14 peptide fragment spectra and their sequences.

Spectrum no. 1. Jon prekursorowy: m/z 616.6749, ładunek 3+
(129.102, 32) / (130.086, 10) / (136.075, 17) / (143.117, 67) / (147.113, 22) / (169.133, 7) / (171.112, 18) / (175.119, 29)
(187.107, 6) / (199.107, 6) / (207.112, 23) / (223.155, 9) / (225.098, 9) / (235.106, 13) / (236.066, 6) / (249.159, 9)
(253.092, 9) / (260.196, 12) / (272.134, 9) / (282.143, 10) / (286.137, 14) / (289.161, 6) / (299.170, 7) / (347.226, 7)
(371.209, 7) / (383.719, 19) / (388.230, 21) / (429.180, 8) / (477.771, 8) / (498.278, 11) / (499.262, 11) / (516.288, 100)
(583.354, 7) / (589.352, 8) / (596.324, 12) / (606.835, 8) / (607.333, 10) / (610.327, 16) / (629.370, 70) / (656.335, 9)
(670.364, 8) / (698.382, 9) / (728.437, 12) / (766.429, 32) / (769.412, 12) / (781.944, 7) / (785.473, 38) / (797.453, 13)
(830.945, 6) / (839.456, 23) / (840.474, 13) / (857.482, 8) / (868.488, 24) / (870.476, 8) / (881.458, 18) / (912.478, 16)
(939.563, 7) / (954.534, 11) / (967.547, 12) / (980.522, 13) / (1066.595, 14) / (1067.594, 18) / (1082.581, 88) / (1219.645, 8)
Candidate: GLDVDRLVVDHIQVNR [99%]
Modifications: none
Chemical formula: C79H134N26O25
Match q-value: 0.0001
Protein: Large ribosomal subunit protein uL22 (RpL17, Q1HR65)
Species: Aedes aegypti
Residues the ladder does not order: G1-L2, V4-R6
Fragment assignments: a2 at 143.117 | b2 at 171.112 | y1 at 175.119 | DH-CO internal at 225.098 | DH internal at 253.092 | y2-NH3 at 272.134 | b3 at 286.137 | y2 at 289.161 | y6^2 at 383.719 | y3 at 388.230 | y4-H2O at 498.278 | y4-NH3 at 499.262 | y4 at 516.288 | b11^2 at 610.327 | y5 at 629.370 | b6 at 656.335 | y6 at 766.429 | b7 at 769.412 | y13^2 at 781.944 | y14-NH3^2 at 830.945 | y14^2 at 839.456 | b8 at 868.488 | y7 at 881.458 | a9 at 939.563 | b9 at 967.547 | y8 at 980.522 | b10 at 1082.581 | b11 at 1219.645

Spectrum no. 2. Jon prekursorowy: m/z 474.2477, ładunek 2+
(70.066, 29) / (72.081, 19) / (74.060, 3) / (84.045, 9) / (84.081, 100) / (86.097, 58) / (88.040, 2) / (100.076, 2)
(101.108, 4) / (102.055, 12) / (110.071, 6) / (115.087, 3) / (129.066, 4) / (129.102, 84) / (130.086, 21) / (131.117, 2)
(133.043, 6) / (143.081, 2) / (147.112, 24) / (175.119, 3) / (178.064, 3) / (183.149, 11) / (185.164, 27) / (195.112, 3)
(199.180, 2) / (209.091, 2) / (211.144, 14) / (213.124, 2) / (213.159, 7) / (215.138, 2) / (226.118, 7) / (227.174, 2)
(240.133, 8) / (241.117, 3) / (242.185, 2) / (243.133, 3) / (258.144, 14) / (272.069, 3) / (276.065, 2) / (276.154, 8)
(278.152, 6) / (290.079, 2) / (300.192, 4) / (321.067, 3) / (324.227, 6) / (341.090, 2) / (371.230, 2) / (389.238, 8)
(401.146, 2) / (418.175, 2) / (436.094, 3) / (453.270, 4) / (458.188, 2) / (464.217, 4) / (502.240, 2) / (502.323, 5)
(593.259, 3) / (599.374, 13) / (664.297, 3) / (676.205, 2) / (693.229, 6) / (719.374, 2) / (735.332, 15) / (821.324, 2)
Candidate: VIAAEGEMK [99%]
Modifications: none
Chemical formula: C40H70N10O14S
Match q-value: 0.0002
Residues the ladder does not order: V1-I2, G6-E7
Fragment assignments: imm(V) at 72.081 | imm(E-H2O) at 84.045 | imm(K-NH3) at 84.081 | imm(L/I) at 86.097 | imm(K) at 101.108 | imm(E) at 102.055 | y1-H2O at 129.102 | y1-NH3 at 130.086 | y1 at 147.112 | a2 at 185.164 | b2 at 213.159 | y2 at 278.152 | y4 at 464.217 | y5 at 593.259 | y6 at 664.297 | y7 at 735.332

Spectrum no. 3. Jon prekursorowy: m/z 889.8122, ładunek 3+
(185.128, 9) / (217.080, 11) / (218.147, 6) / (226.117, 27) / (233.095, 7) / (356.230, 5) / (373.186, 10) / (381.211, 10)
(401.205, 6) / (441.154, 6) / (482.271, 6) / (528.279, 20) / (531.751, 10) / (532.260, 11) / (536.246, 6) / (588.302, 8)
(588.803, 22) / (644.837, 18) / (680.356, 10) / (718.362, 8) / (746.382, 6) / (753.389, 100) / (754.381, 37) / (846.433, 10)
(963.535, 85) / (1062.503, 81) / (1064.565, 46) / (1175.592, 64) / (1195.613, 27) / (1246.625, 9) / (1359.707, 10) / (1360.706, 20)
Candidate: SELGGKFEDVILALMTPLPQFYAK [99%]
Modifications: none
Chemical formula: C125H195N27O35S
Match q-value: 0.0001
Protein: Annexin (AaeL_AAEL011302, A0A1S4FST7)
Species: Aedes aegypti
Residues the ladder does not order: S1-E2, L3-V10, P17-L18, P19-Q20, A23-K24
Fragment assignments: LA internal at 185.128 | b2 at 217.080 | y2 at 218.147 | PQ internal at 226.117 | MT internal at 233.095 | LGGK internal at 356.230 | PQF internal at 373.186 | y3 at 381.211 | y8^2 at 482.271 | y4 at 528.279 | b10^2 at 531.751 | PQFY internal at 536.246 | b11^2 at 588.302 | b12^2 at 644.837 | b13^2 at 680.356 | PLPQFY internal at 746.382 | y6 at 753.389 | y8 at 963.535 | b10 at 1062.503 | y9 at 1064.565 | b11 at 1175.592 | y10 at 1195.613 | b13 at 1359.707

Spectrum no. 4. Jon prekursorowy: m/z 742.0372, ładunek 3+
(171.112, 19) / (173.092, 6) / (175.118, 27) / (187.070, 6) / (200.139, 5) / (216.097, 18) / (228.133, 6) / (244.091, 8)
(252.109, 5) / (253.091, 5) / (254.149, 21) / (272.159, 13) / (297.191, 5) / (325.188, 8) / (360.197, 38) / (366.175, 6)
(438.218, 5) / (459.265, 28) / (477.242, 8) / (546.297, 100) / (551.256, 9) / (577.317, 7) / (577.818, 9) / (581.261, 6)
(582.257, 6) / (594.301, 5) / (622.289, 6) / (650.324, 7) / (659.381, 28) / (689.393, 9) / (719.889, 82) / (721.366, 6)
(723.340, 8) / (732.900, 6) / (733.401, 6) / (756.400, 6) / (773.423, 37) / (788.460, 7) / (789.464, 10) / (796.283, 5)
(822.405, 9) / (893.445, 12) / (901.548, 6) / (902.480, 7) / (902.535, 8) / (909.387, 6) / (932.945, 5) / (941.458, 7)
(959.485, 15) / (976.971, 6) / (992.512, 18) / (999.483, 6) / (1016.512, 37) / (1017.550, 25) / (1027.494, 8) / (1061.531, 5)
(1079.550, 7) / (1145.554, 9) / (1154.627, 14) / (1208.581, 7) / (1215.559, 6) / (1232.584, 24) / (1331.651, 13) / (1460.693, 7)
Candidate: GLTAGINHEVSEGGENLSVGQR [99%]
Modifications: none
Chemical formula: C91H150N30O35
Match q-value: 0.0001
Protein: ABC-type glutathione-S-conjugate transporter (5565387, A0A6I8T7D3)
Species: Aedes aegypti
Residues the ladder does not order: G1-L2, G5-H8, G14-E15, G20-Q21
Fragment assignments: b2 at 171.112 | TA internal at 173.092 | y1 at 175.118 | EG internal at 187.070 | IN-CO internal at 200.139 | EN-CO internal at 216.097 | IN internal at 228.133 | EN internal at 244.091 | NH internal at 252.109 | b3-H2O at 254.149 | b3 at 272.159 | b4-H2O at 325.188 | y3 at 360.197 | HEV internal at 366.175 | b9-H2O^2 at 438.218 | y4 at 459.265 | y5 at 546.297 | y6 at 659.381 | y7-NH3 at 756.400 | y7 at 773.423 | b9 at 893.445 | b19^2 at 932.945 | y18^2 at 941.458 | y9 at 959.485 | y19^2 at 976.971 | b10 at 992.512 | y10-NH3 at 999.483 | y10 at 1016.512 | y20^2 at 1027.494 | b11-H2O at 1061.531 | b11 at 1079.550 | y11 at 1145.554 | b12 at 1208.581 | y12-NH3 at 1215.559 | y12 at 1232.584 | y13 at 1331.651 | y14 at 1460.693

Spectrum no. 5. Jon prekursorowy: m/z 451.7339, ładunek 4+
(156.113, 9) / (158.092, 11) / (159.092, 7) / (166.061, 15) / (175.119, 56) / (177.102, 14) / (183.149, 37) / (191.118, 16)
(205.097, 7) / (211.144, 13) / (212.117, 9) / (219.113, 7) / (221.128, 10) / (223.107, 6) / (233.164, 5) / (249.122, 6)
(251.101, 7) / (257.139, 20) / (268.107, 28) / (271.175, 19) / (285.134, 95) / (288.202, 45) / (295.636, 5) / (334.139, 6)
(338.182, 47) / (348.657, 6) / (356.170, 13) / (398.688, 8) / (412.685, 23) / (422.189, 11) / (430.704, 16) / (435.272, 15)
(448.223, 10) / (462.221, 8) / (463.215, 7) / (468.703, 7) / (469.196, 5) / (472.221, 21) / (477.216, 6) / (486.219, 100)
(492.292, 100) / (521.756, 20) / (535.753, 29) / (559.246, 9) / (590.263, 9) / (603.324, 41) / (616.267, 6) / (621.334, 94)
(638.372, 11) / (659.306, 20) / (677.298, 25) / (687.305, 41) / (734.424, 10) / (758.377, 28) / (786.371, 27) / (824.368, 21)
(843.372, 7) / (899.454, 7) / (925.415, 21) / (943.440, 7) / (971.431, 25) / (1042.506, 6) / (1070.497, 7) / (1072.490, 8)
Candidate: FHATDRDQVLEGFLR [99%]
Modifications: none
Chemical formula: C80H122N24O24
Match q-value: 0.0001
Residues the ladder does not order: F1-H2, T4-D7
Fragment assignments: y1-NH3 at 158.092 | y1 at 175.119 | GF-CO internal at 177.102 | GF internal at 205.097 | a2 at 257.139 | y2-NH3 at 271.175 | b2 at 285.134 | y2 at 288.202 | EGF internal at 334.139 | b3 at 356.170 | b7^2 at 422.189 | y3 at 435.272 | b8-H2O^2 at 477.216 | b8^2 at 486.219 | y4 at 492.292 | b9^2 at 535.753 | y5-H2O at 603.324 | y5 at 621.334 | y6 at 734.424 | b7 at 843.372 | a8 at 943.440 | b8 at 971.431 | a9 at 1042.506 | b9 at 1070.497

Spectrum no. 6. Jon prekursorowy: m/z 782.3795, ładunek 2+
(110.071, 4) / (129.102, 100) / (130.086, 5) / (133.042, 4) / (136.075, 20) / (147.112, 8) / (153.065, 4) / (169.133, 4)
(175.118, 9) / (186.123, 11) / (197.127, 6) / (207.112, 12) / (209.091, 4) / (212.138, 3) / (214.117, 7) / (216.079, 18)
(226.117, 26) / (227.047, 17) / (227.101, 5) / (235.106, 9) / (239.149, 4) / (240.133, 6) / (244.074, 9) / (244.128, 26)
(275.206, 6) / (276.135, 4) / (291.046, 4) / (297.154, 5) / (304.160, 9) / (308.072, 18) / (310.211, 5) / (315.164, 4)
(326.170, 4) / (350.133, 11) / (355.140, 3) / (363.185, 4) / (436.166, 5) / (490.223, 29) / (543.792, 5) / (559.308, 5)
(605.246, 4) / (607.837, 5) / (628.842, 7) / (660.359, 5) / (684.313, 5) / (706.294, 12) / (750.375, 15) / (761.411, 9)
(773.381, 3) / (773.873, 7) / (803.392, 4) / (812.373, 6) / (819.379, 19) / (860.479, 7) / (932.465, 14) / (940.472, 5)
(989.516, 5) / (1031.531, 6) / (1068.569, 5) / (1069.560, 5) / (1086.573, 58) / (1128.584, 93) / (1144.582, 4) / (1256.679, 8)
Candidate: C[Carbamidomethyl]M[Oxidation]KPVILTDGEER [99%]
Modifications: carbamidomethylation on C1 and oxidation on M2
Chemical formula: C64H110N18O23S2
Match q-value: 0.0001
Residues the ladder does not order: C1-M2, G10-E11
Fragment assignments: a1 at 133.042 | y1 at 175.118 | b2-CH4SO at 244.074 | y2 at 304.160 | b2 at 308.072 | PVI internal at 310.211 | b3 at 436.166 | y4 at 490.223 | y5 at 605.246 | y11^2 at 628.842 | y6 at 706.294 | precursor-CH4SO^2 at 750.375 | y7 at 819.379 | y8 at 932.465 | y9 at 1031.531 | y10 at 1128.584 | y11 at 1256.679

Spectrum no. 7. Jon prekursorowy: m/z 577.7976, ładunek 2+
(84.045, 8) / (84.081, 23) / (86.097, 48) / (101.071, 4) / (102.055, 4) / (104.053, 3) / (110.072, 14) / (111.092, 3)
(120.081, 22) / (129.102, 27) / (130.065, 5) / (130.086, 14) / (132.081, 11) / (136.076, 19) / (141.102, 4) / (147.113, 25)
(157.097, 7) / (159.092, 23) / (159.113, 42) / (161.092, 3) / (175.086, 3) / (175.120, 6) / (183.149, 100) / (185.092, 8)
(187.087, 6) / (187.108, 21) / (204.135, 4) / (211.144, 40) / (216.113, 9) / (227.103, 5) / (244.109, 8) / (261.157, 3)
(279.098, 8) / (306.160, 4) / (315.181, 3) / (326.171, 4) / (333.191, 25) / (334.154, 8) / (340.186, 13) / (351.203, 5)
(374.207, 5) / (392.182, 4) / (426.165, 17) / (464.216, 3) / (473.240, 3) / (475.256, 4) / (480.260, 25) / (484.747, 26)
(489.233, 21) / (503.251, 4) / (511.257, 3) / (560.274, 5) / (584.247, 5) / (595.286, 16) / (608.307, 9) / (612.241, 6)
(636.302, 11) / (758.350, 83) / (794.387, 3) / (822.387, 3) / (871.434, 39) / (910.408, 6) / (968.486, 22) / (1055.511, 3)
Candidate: VSPIYDFWK [99%]
Modifications: none
Chemical formula: C58H79N11O14
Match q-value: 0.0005
Residues the ladder does not order: none
Fragment assignments: imm(K-NH3) at 84.081 | imm(L/I) at 86.097 | imm(F) at 120.081 | y1-H2O at 129.102 | y1-NH3 at 130.086 | imm(Y) at 136.076 | y1 at 147.113 | SP-CO internal at 157.097 | imm(W) at 159.092 | a2 at 159.113 | PI-CO internal at 183.149 | SP internal at 185.092 | b2 at 187.108 | PI internal at 211.144 | YD internal at 279.098 | FW-CO internal at 306.160 | y2-H2O at 315.181 | y2 at 333.191 | FW internal at 334.154 | PIY internal at 374.207 | IYD internal at 392.182 | YDF internal at 426.165 | y3 at 480.260 | y7^2 at 484.747 | PIYD internal at 489.233 | y4 at 595.286 | YDFW internal at 612.241 | PIYDF internal at 636.302 | y5 at 758.350 | PIYDFW internal at 822.387 | y6 at 871.434 | y7 at 968.486 | y8 at 1055.511

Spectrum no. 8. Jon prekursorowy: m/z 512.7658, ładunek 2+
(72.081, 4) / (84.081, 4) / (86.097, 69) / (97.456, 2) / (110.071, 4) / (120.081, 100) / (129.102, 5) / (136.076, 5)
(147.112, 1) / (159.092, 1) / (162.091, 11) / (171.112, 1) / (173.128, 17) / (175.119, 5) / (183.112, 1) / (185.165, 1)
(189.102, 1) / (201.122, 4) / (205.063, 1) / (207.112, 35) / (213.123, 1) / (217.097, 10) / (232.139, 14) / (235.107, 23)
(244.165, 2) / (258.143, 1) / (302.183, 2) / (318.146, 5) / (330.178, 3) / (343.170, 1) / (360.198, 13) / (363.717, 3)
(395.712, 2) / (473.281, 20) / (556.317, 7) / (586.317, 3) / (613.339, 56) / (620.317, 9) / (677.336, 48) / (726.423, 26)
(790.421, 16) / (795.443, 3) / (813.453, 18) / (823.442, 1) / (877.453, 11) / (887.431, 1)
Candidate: FSLGM[Oxidation]LQGR [99%]
Modifications: oxidation on M5
Chemical formula: C44H73N13O13S
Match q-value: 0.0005
Residues the ladder does not order: none
Fragment assignments: imm(L/I) at 86.097 | imm(F) at 120.081 | LG internal at 171.112 | SL-CO internal at 173.128 | y1 at 175.119 | SL-H2O internal at 183.112 | SL internal at 201.122 | GM[Oxidation] internal at 205.063 | a2 at 207.112 | b2-H2O at 217.097 | y2 at 232.139 | b2 at 235.107 | SLG internal at 258.143 | LGM[Oxidation] internal at 318.146 | b3-H2O at 330.178 | y3-NH3 at 343.170 | y3 at 360.198 | y7-CH4SO^2 at 363.717 | y7^2 at 395.712 | y4 at 473.281 | y5-CH4SO at 556.317 | y6-CH4SO at 613.339 | y5 at 620.317 | y6 at 677.336 | y7-CH4SO at 726.423 | y7 at 790.421 | y8-CH4SO at 813.453 | y8 at 877.453

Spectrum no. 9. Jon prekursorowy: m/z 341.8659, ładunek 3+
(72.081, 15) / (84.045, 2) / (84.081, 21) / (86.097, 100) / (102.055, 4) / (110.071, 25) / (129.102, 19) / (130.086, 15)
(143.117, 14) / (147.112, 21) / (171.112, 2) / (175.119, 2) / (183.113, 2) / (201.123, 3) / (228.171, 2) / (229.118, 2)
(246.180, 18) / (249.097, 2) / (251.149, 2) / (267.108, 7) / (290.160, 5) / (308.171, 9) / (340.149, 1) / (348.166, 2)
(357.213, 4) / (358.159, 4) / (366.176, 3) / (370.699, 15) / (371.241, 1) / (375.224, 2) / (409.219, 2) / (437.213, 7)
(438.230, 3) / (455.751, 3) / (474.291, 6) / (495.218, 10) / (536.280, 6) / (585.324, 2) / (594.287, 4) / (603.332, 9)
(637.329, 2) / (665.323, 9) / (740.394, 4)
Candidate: IGLHEVEVK [99%]
Modifications: none
Chemical formula: C46H78N12O14
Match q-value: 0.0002
Protein: Complement C3 (C3, Q2UVX4)
Species: Bos taurus
Residues the ladder does not order: none
Fragment assignments: imm(V) at 72.081 | imm(E-H2O) at 84.045 | imm(K-NH3) at 84.081 | imm(L/I) at 86.097 | imm(E) at 102.055 | imm(H) at 110.071 | y1-H2O at 129.102 | y1-NH3 at 130.086 | a2 at 143.117 | y1 at 147.112 | b2 at 171.112 | EV-CO internal at 201.123 | y2-H2O at 228.171 | EV internal at 229.118 | y2 at 246.180 | HE-H2O internal at 249.097 | LH internal at 251.149 | HE internal at 267.108 | GLH internal at 308.171 | EVE-H2O internal at 340.149 | HEV-H2O internal at 348.166 | y3-H2O at 357.213 | EVE internal at 358.159 | HEV internal at 366.176 | y6^2 at 370.699 | y3 at 375.224 | GLHE internal at 437.213 | y8^2 at 455.751 | y4 at 474.291 | HEVE internal at 495.218 | y5-H2O at 585.324 | y5 at 603.332 | y6 at 740.394

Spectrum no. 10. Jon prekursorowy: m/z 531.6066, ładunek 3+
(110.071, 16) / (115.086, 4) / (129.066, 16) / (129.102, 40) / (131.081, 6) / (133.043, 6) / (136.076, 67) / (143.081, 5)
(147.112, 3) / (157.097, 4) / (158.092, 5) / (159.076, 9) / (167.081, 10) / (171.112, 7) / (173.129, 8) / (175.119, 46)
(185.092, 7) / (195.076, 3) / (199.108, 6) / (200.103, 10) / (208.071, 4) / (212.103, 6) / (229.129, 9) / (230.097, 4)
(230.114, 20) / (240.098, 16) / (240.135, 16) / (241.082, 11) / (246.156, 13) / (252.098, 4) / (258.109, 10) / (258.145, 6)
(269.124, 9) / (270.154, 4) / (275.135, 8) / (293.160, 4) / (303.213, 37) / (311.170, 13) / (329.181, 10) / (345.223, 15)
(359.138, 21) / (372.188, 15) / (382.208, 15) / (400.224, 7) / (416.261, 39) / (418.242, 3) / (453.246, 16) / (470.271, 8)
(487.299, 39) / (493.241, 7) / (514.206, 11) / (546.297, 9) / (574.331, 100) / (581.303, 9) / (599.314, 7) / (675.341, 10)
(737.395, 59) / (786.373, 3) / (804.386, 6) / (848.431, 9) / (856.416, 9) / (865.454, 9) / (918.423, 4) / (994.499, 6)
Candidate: EKAAAQEQYSAAVAR [99%]
Modifications: none
Chemical formula: C67H109N21O24
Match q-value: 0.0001
Protein: Inter-alpha-trypsin inhibitor heavy chain H4 (ITIH4, Q3T052)
Species: Bos taurus
Residues the ladder does not order: E1-K2, A4-Q6
Fragment assignments: AA-CO internal at 115.086 | SA-CO internal at 131.081 | imm(Y) at 136.076 | AA internal at 143.081 | y1-NH3 at 158.092 | SA internal at 159.076 | AV internal at 171.112 | y1 at 175.119 | AQ internal at 200.103 | SAA-H2O internal at 212.103 | y2-NH3 at 229.129 | SAA internal at 230.114 | QE-H2O internal at 240.098 | b2-H2O at 240.135 | y2 at 246.156 | QE internal at 258.109 | b2 at 258.145 | b3-H2O at 311.170 | b3 at 329.181 | y3 at 345.223 | b4-H2O at 382.208 | y4 at 416.261 | b5-H2O at 453.246 | y5-NH3 at 470.271 | y5 at 487.299 | y6 at 574.331 | b6-H2O at 581.303 | b6 at 599.314 | y7 at 737.395 | y8-NH3 at 848.431 | b8 at 856.416 | y8 at 865.454 | y9 at 994.499

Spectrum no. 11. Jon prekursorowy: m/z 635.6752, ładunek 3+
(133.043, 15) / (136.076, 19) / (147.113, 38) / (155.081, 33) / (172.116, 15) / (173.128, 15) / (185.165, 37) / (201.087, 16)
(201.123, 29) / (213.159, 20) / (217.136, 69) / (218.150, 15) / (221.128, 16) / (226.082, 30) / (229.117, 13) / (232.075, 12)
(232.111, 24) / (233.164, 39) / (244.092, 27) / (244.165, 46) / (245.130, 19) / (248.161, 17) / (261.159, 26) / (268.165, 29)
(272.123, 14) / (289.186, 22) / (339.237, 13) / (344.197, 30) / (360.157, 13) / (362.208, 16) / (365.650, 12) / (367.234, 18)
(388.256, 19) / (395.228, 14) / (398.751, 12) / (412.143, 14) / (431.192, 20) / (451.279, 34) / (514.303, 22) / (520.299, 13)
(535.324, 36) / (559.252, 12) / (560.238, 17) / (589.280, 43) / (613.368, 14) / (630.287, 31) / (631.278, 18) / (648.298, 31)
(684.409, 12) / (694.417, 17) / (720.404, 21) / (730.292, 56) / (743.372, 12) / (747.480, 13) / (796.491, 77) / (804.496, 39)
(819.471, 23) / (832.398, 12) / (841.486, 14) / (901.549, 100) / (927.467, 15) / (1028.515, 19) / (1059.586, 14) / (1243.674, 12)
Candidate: QTFAEAINEPGLVFVAAK [99%]
Modifications: none
Chemical formula: C88H137N21O26
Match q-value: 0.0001
Residues the ladder does not order: Q1-A6, I7-E9, L12-V13
Fragment assignments: y1 at 147.113 | y2-NH3 at 201.123 | y2 at 218.150 | y5^2 at 268.165 | AEA internal at 272.123 | y3 at 289.186 | b3-NH3 at 360.157 | PGLV internal at 367.234 | y4 at 388.256 | b4-NH3 at 431.192 | y9^2 at 451.279 | PGLVF internal at 514.303 | y5 at 535.324 | b5-H2O at 559.252 | b5-NH3 at 560.238 | PGLVFV internal at 613.368 | b6-H2O at 630.287 | b6-NH3 at 631.278 | b6 at 648.298 | y14-H2O^2 at 720.404 | b7-H2O at 743.372 | y7 at 747.480 | y8 at 804.496 | y9 at 901.549

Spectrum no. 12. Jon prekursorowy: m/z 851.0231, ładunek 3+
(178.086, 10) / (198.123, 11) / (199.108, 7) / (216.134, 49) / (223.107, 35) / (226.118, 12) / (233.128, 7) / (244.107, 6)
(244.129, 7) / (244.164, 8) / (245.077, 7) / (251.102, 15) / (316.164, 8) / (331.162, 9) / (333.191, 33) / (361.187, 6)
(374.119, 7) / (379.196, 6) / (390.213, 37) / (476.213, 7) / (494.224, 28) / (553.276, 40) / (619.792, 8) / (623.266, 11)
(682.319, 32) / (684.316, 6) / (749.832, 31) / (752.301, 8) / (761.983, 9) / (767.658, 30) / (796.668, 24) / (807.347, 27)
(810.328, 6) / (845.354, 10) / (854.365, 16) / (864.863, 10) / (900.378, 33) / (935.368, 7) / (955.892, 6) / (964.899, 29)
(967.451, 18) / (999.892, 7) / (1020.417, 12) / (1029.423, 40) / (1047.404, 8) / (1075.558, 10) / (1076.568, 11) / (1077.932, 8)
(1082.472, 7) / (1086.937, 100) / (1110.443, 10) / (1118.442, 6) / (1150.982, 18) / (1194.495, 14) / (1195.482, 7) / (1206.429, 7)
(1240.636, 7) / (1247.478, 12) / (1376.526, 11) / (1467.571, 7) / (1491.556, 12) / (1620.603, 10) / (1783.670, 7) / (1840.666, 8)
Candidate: YSKDEEADDMERDLGDEYGWK [99%]
Modifications: none
Chemical formula: C108H155N27O43S
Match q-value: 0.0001
Residues the ladder does not order: G15-D16, W20-K21
Fragment assignments: SK-H2O internal at 198.123 | SK internal at 216.134 | a2 at 223.107 | GW internal at 244.107 | KD internal at 244.129 | DE internal at 245.077 | b2 at 251.102 | y2-NH3 at 316.164 | SKD internal at 331.162 | y2 at 333.191 | b3-H2O at 361.187 | DEE internal at 374.119 | b3 at 379.196 | y3 at 390.213 | b4-H2O at 476.213 | b4 at 494.224 | y4 at 553.276 | y10^2 at 619.792 | b5 at 623.266 | y5 at 682.319 | y11^2 at 684.316 | y12^2 at 749.832 | b6 at 752.301 | y19^3 at 767.658 | y20^3 at 796.668 | y13^2 at 807.347 | precursor-NH3^3 at 845.354 | y7 at 854.365 | y14^2 at 864.863 | y15^2 at 900.378 | b16^2 at 935.368 | y16-H2O^2 at 955.892 | y16^2 at 964.899 | y8 at 967.451 | b17^2 at 999.892 | y17-H2O^2 at 1020.417 | y17^2 at 1029.423 | y18-H2O^2 at 1077.932 | y9 at 1082.472 | y18^2 at 1086.937 | y19^2 at 1150.982 | y20^2 at 1194.495

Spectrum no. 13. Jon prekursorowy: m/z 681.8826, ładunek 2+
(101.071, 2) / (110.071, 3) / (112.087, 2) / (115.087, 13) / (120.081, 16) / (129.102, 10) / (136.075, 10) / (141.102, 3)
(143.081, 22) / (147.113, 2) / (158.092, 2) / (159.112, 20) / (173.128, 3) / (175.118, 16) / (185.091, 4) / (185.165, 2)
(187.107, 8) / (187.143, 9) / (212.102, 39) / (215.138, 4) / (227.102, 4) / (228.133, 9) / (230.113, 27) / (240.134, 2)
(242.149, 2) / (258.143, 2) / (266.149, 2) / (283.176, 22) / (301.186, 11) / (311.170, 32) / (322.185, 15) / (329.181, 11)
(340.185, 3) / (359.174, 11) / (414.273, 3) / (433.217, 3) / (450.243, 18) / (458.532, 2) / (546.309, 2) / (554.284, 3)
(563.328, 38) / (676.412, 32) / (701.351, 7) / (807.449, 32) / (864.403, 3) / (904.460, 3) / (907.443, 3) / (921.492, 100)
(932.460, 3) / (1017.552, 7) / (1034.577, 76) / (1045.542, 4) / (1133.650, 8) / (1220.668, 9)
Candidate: AASVINMLLQFR [99%]
Modifications: none
Chemical formula: C61H103N17O16S
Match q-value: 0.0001
Residues the ladder does not order: none
Fragment assignments: imm(Q) at 101.071 | imm(R-NH3) at 112.087 | a2 at 115.087 | imm(F) at 120.081 | b2 at 143.081 | y1-NH3 at 158.092 | SV-CO internal at 159.112 | y1 at 175.118 | SV internal at 187.107 | b3-H2O at 212.102 | IN internal at 228.133 | b3 at 230.113 | ASV-H2O internal at 240.134 | LQ internal at 242.149 | ASV internal at 258.143 | a4 at 301.186 | b4-H2O at 311.170 | y2 at 322.185 | b4 at 329.181 | INM internal at 359.174 | y3-NH3 at 433.217 | y3 at 450.243 | y4 at 563.328 | y5 at 676.412 | y6 at 807.449 | y7-NH3 at 904.460 | y7 at 921.492 | y8-NH3 at 1017.552 | y8 at 1034.577 | y9 at 1133.650 | y10 at 1220.668

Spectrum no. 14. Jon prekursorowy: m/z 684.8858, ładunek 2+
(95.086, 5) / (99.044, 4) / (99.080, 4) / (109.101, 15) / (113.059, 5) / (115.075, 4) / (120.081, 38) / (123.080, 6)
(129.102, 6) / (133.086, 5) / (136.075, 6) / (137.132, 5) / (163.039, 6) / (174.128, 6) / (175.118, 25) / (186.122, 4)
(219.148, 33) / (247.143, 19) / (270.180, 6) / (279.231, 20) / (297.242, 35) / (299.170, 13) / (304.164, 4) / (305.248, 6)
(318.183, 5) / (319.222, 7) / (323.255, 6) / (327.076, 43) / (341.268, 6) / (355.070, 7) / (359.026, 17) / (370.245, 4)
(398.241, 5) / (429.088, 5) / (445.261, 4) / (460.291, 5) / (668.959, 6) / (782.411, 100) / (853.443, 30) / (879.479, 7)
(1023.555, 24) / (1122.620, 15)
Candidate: FVVGLAPGPIQDR [90%]
Modifications: none
Chemical formula: C63H101N17O17
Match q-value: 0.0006
Protein: Uncharacterized protein (110675609, A0A6I8U0E2)
Species: Aedes aegypti
Residues the ladder does not order: F1-V2, G4-L5, P7-D12
Fragment assignments: imm(F) at 120.081 | y1 at 175.118 | a2 at 219.148 | b2 at 247.143 | VGL internal at 270.180 | y7 at 782.411 | y8 at 853.443 | y10 at 1023.555 | y11 at 1122.620

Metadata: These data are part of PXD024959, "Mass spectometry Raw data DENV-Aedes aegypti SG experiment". The study's record names Aedes aegypti and Dengue virus. Enzyme used for proteolysis: trypsin.